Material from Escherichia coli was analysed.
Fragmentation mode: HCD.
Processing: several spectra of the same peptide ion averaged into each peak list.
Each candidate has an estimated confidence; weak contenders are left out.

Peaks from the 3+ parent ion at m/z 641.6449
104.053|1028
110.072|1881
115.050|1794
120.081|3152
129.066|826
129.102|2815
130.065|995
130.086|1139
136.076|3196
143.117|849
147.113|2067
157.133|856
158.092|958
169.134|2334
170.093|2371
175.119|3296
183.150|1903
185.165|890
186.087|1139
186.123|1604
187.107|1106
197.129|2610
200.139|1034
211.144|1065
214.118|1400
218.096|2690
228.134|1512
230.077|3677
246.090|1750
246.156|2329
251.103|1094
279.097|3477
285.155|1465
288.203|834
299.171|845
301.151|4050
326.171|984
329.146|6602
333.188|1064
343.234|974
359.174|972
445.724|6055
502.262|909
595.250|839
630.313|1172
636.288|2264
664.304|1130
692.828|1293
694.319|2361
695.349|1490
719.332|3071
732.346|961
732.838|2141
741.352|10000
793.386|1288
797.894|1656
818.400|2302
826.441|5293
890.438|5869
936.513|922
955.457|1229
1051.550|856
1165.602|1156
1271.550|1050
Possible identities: {"[Carbamyl]-ADVLPLDSNHVNTEEAR": "confident, 99%"}
Theoretical neutral mass: 1921.9130 Da; Bond coverage: 11 of 16; Source protein: Aspartate--tRNA ligase (aspS, P21889); Position in protein: 105-121; Organism: Escherichia coli
Assignments:
104.053|1028 "?"
110.072|1881 "imm H"
115.050|1794 "b1"
120.081|3152 "?"
129.066|826 "?"
129.102|2815 "?"
130.065|995 "?"
130.086|1139 "?"
136.076|3196 "?"
143.117|849 "?"
147.113|2067 "?"
157.133|856 "?"
158.092|958 "y1-NH3"
169.134|2334 "?"
170.093|2371 "?"
175.119|3296 "y1"
183.150|1903 "?"
185.165|890 "?"
186.087|1139 "?"
186.123|1604 "?"
187.107|1106 "?"
197.129|2610 "?"
200.139|1034 "?"
211.144|1065 "?"
214.118|1400 "?"
218.096|2690 "?"
228.134|1512 "?"
230.077|3677 "b2"
246.090|1750 "?"
246.156|2329 "y2"
251.103|1094 "?"
279.097|3477 "?"
285.155|1465 "?"
288.203|834 "?"
299.171|845 "?"
301.151|4050 "a3"
326.171|984 "PLD internal"
329.146|6602 "b3"
333.188|1064 "?"
343.234|974 "?"
359.174|972 "?"
445.724|6055 "?"
502.262|909 "?"
595.250|839 "?"
630.313|1172 "?"
636.288|2264 "y11^2"
664.304|1130 "PLDSNH internal"
692.828|1293 "y12^2"
694.319|2361 "?"
695.349|1490 "?"
719.332|3071 "y6"
732.346|961 "y13-H2O^2"
732.838|2141 "y13-NH3^2"
741.352|10000 "y13^2"
793.386|1288 "?"
797.894|1656 "y14^2"
818.400|2302 "y7"
826.441|5293 "?"
890.438|5869 "?"
936.513|922 "?"
955.457|1229 "y8"
1051.550|856 "?"
1165.602|1156 "?"
1271.550|1050 "y11"